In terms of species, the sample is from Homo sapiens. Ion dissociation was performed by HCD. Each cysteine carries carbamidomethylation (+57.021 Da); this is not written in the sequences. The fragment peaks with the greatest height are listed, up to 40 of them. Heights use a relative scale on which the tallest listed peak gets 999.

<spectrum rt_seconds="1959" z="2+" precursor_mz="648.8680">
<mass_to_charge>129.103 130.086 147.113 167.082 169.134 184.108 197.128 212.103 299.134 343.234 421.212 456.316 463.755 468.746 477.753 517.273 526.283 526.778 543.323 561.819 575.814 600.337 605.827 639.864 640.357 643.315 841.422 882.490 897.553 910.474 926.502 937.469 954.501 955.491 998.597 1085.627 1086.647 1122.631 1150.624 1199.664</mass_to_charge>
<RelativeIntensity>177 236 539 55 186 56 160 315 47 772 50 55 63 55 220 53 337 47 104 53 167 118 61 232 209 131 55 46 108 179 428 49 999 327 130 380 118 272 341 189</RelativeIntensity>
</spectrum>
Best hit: PNSTSRPTLPVK (prob. 99%)
Mods: none; Theoretical neutral mass: 1295.7197 Da; Share of listed intensity explained: 88%
Peak annotations:
129.103: y1-H2O+
130.086: y1-NH3+
147.113: y1+
169.134: internal PV-CO
184.108: a2+
197.128: internal PV
212.103: b2+
299.134: b3+
343.234: y3+
421.212: b8++
456.316: y4+
468.746: b9-H2O++
477.753: b9++
517.273: b10-H2O++
526.283: b10++
543.323: y10++
575.814: b11++
600.337: y11++
639.864: parent-H2O++
640.357: parent-NH3++
643.315: b6+
841.422: b8+
897.553: y8+
926.502: a9+
937.469: b9-NH3+
954.501: b9+
998.597: y9+
1085.627: y10+
1122.631: a11+
1150.624: b11+
1199.664: y11+